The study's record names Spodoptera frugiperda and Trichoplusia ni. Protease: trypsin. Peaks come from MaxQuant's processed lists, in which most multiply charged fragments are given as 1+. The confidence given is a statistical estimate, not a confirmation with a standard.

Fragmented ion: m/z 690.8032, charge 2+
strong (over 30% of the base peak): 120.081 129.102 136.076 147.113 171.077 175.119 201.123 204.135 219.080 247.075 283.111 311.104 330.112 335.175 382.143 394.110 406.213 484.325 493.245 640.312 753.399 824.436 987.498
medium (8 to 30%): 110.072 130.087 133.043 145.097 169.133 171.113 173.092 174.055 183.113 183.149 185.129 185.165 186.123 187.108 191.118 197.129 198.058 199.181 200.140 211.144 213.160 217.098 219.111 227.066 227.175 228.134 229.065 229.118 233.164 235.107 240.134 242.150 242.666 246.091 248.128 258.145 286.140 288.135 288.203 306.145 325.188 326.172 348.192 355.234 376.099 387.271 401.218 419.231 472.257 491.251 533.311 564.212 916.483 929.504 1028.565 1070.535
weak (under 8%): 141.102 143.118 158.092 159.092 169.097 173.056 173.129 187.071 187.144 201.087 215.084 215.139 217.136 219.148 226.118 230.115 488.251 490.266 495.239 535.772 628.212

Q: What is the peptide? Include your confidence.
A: DMM[+15.9949]YALFSAMGK [confident, 99%]

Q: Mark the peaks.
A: y1 = 147.113, y2 = 204.135, y3 = 335.175, y4 = 406.213, y5 = 493.245, y6 = 640.312, y7 = 753.399, y8 = 824.436, y9 = 987.498, b2 = 247.075, b3 = 394.110, b5 = 628.212, y1-H2O = 129.102, y1-NH3 = 130.087, y2-H2O = 186.123, y2-NH3 = 187.108, y10-CH4SO = 1070.535, b2-H2O = 229.065, b3-CH4SO = 330.112, b3-H2O = 376.099, b5-CH4SO = 564.212, a2 = 219.080, AL internal = 185.129, YA internal = 235.107, M[+15.9949]Y-CO internal = 283.111, FSA-H2O internal = 288.135, FSA internal = 306.145, M[+15.9949]Y internal = 311.104, YAL internal = 348.192, M[+15.9949]YA internal = 382.143, ALFS internal = 419.231, Imm-F = 120.081, Imm-Y = 136.076

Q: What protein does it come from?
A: ELAV-like protein 1 (LOC118267437, A0A9R0EJ76, Spodoptera frugiperda), residues 33 to 44 (not unique: other genes encoding it, 2).

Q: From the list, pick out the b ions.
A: b2, b3 and b5.

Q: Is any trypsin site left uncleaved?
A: No missed cleavages.

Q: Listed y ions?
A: y1, y2, y3, y4, y5, y6, y7, y8 and y9.